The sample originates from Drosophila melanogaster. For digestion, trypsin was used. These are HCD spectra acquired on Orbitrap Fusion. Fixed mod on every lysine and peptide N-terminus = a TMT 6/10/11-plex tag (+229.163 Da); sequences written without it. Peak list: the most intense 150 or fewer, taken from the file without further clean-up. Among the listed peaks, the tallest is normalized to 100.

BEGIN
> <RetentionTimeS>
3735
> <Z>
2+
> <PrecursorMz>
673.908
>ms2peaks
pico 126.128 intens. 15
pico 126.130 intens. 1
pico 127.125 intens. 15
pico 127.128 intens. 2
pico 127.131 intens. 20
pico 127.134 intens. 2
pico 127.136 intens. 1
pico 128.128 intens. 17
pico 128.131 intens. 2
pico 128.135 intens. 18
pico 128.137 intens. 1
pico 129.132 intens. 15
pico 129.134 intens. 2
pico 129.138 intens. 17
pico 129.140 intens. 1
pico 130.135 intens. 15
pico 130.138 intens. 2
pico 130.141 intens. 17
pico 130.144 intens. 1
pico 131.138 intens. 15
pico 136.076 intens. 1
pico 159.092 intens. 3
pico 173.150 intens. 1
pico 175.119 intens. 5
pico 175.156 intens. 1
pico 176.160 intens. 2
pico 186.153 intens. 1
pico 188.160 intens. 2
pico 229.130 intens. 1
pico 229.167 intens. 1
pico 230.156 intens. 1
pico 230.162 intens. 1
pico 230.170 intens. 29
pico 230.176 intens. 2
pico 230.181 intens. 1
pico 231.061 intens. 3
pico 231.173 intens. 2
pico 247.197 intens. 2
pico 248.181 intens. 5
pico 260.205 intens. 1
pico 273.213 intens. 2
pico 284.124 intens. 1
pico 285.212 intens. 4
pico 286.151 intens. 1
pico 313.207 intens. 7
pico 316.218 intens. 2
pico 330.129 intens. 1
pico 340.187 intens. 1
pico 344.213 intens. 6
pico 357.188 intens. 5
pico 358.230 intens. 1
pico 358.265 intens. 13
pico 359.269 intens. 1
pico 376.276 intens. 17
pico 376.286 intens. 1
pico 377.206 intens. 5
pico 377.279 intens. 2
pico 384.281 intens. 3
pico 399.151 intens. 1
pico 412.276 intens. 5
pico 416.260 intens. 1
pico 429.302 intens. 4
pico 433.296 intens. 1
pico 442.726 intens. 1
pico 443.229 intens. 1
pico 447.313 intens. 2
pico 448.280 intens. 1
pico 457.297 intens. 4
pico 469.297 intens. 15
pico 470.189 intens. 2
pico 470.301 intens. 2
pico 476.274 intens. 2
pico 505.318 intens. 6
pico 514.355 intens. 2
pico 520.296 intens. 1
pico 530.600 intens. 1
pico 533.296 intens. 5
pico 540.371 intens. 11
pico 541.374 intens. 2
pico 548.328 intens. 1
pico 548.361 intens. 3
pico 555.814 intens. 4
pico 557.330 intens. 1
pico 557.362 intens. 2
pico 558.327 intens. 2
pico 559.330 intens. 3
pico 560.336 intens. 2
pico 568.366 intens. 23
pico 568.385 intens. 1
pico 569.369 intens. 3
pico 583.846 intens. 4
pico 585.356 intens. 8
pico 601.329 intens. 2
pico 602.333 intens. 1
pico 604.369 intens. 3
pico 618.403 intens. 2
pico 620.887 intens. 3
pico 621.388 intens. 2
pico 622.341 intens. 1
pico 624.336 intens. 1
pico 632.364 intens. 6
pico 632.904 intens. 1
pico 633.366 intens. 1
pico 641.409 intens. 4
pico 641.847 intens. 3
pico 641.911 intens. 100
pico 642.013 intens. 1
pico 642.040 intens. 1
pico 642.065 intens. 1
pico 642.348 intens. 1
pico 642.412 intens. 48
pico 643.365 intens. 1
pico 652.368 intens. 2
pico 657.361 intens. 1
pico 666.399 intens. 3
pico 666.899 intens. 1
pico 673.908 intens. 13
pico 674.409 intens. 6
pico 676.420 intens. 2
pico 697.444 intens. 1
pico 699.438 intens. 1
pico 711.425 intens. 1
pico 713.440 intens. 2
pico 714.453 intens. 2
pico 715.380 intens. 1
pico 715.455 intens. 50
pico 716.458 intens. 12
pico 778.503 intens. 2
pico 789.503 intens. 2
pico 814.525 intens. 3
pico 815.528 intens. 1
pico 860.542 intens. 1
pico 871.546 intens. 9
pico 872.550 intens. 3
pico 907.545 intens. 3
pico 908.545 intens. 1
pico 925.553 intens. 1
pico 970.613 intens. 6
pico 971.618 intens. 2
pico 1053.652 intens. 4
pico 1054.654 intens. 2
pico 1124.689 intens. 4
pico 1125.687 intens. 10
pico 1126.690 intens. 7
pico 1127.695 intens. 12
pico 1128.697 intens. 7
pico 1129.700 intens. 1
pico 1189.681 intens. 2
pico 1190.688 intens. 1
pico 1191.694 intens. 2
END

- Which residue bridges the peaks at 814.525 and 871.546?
  The residue matching the gap of 57.021 is glycine (G), residue mass 57.021.

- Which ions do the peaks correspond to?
  y1 +K (376.28); y2 +E (505.32); y3 +L (618.40); y4 +P (715.46); y4 2+ (358.23); y5 +V (814.53); y6 +G (871.55); y7 +V (970.61); b1 +M(ox) (377.21); b2 +V (476.27); b3 +G (533.30); b4 +V (632.36); y1-H2O (358.27); y4-H2O (697.44); b2-CH4SO (412.28); b3-CH4SO (469.30); b4-CH4SO (568.37); b6-CH4SO (778.50); b7-CH4SO (907.55); a2 (448.28); a4 (604.37); parent-CH4SO 2+ (641.91); parent 2+ (673.91); PLE internal (340.19); intact tag (230.17); tag reporter (126.13); tag reporter (126.13); tag reporter (127.13); tag reporter (127.13); tag reporter (127.13); tag reporter (127.13); tag reporter (127.14); tag reporter (128.13); tag reporter (128.13); tag reporter (128.14); tag reporter (128.14); tag reporter (129.13); tag reporter (129.13); tag reporter (129.14); tag reporter (129.14); tag reporter (130.14); tag reporter (130.14); tag reporter (130.14); tag reporter (130.14); tag reporter (131.14); y1-H2O isotope (359.27); y1 isotope (377.28); b3-CH4SO isotope (470.30); b4-CH4SO isotope (569.37); b4 isotope (633.37); parent 2+ isotope (674.41); y4 isotope (716.46); y5 isotope (815.53); y6 isotope (872.55); b7-CH4SO isotope (908.55); y7 isotope (971.62)

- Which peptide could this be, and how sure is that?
  M(ox)VGVPLEK
How sure: 0.99

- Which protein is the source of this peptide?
  Thioredoxin domain-containing protein 5 homolog (prtp, Q9VYV3), residues 270 to 277.

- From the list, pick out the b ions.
  b1, b2, b3 and b4.

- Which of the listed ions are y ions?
  y1, y2, y3, y4, y5, y6 and y7.

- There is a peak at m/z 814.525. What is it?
  That's y5 at m/z 814.525, in other words the last 5 residues (VPLEK), charge 1+.